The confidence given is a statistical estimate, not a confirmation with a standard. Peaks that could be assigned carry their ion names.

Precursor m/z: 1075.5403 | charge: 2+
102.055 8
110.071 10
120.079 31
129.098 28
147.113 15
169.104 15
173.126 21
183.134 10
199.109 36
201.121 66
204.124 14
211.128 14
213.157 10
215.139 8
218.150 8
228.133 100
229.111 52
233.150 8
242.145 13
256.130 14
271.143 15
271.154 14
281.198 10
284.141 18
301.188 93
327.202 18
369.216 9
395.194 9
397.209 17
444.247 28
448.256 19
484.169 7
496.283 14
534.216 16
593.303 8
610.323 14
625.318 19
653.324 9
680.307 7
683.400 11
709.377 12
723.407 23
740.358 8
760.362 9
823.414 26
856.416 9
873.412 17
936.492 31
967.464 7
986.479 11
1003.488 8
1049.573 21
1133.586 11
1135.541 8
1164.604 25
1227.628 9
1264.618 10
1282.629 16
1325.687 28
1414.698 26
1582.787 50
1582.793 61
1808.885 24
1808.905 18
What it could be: none found
Measured neutral mass: 2149.066 Da

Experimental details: Proteins were digested with trypsin.